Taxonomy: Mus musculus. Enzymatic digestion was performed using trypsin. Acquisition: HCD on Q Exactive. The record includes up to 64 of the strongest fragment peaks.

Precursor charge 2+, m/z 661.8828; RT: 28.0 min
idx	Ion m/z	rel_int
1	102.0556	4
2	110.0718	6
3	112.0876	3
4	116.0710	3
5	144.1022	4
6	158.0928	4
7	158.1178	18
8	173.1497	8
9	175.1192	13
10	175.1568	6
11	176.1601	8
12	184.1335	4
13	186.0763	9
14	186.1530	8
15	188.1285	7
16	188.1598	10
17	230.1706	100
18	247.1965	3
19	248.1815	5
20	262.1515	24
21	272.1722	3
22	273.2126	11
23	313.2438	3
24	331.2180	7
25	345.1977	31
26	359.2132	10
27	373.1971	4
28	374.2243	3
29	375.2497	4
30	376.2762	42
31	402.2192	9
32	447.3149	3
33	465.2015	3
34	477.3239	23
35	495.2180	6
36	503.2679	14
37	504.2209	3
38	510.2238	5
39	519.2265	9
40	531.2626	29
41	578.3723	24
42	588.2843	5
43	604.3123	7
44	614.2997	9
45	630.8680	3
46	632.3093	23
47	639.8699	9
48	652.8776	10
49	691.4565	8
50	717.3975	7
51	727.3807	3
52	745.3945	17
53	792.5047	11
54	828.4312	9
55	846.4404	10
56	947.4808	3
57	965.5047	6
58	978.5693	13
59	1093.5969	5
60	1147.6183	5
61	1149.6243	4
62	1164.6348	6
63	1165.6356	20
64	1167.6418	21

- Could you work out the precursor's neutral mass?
  1321.751 Da. Working: subtract the proton mass 1.00728 from the m/z, then multiply by 2.

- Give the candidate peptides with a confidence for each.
  [TMT6plex]-DGETLTTK[TMT6plex]
Certainty: 99%

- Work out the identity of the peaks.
  230.1706 is whole tag, 376.2762 is y1, 345.1977 is b1, 531.2626 is b3, 578.3723 is y3, 477.3239 is y2, 632.3093 is b4, 745.3945 is b5, 503.2679 is a3, 978.5693 is y7, 792.5047 is y5, 846.4404 is b6, 652.8776 is prec-H2O^2, 402.2192 is b2, 828.4312 is b6-H2O, 614.2997 is b4-H2O, 691.4565 is y4, 717.3975 is a5, 604.3123 is a4, 102.0556 is imm(E), 727.3807 is b5-H2O, 374.2243 is a2

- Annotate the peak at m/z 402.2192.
  Assignment for m/z 402.2192: b2, i.e. the first 2 residues (DG), charge 1+.

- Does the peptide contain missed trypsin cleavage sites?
  Missed sites: 0.

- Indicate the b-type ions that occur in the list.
  b1, b2, b3, b4, b5 and b6.

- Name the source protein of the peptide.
  Adrenodoxin, mitochondrial (Fdx1, P46656), residues 79 to 86.